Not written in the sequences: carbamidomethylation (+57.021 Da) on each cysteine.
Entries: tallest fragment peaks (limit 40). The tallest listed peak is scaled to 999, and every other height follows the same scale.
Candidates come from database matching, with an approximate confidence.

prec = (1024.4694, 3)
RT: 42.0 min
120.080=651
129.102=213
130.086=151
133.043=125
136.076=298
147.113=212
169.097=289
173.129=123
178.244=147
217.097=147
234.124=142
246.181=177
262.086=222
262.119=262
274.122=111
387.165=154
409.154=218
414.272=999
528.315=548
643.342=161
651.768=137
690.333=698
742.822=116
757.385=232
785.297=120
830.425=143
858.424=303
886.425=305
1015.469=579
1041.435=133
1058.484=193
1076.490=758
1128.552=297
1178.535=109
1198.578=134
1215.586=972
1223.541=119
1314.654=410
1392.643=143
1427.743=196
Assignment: FNTNGRPAW[Dioxidation]M[Oxidation]NFCIVSLEENDNPAVK
Assignment confidence: 0.90
Modified residues: dioxidation on W9 and oxidation on M10
Elemental formula: C132H199N37O44S2
Precursor mass error: -1.6 ppm
Intensity explained: 86%
Cleavages seen: 17 of 25
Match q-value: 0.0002
Observed mass: 3070.386 Da
Labelled peaks:
414.272: y4+
1215.586: y11+
1076.490: b9+
690.333: b6+
120.080: imm F
1015.469: y9+
528.315: y5+
1314.654: y12+
886.425: y8+
858.424: b8+
1128.552: y10+
169.097: internal PA
262.119: b2+
757.385: y7+
262.086: internal M[Oxidation]N
409.154: internal M[Oxidation]NF
129.102: y1-H2O+
147.113: y1+
1427.743: y13+
1058.484: b9-H2O+
246.181: y2+
643.342: y6+
387.165: internal PAW[Dioxidation]
130.086: y1-NH3+
830.425: a8+
234.124: a2+
133.043: imm C(cam)
742.822: b12++
274.122: internal CI

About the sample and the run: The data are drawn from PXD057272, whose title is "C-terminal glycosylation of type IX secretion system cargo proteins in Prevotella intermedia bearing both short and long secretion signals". The sample analysed here came from Prevotella intermedia ATCC 25611 = DSM 20706. Digestion: trypsin. The instrument in this experiment was Orbitrap Fusion Lumos.